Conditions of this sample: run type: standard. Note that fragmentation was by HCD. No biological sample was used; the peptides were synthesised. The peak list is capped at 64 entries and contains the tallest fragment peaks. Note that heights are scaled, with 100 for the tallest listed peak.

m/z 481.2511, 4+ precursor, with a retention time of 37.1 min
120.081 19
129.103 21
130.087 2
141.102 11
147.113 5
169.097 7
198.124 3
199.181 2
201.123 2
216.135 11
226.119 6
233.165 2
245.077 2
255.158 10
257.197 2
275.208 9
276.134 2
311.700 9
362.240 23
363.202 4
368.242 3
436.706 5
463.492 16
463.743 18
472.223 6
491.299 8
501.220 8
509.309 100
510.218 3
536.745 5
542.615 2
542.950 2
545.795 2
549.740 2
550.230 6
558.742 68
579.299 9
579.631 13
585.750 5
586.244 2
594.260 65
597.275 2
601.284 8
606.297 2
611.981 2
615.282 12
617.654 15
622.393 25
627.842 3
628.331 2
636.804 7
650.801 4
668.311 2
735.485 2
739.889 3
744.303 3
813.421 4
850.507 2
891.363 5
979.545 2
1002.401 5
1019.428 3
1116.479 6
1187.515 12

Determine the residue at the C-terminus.
That is lysine (K).

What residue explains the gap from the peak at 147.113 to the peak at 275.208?
Observed 128.095, residue mass 128.095, matched to lysine (K).

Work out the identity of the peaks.
  147.113 y1+
  275.208 y2+
  362.240 y3+
  509.309 y4+
  255.158 y4++
  622.393 y5+
  311.700 y5++
  368.242 y6++
  850.507 y7+
  979.545 y8+
  627.842 y10++
  739.889 y12++
  813.421 y13++
  542.615 y13+++
  617.654 y15+++
  463.492 y15++++
  169.097 b2+
  668.311 b6+
  472.223 b8++
  536.745 b9++
  1187.515 b10+
  594.260 b10++
  650.801 b11++
  129.103 y1-H2O+
  130.087 y1-NH3+
  257.197 y2-H2O+
  491.299 y4-H2O+
  545.795 y9-NH3++
  585.750 b10-NH3++
  141.102 a2+
  198.124 int(PQ-CO)
  216.135 int(SK)
  226.119 int(PQ)
  245.077 int(ED)
  276.134 int(QF)
  363.202 int(FSK)
  597.275 int(PQFSH)
  120.081 immonium F
  463.743 y15++++ isotope
  542.950 y13+++ isotope

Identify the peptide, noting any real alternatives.
APQFSHFQEDIIFSKK - very high, 99%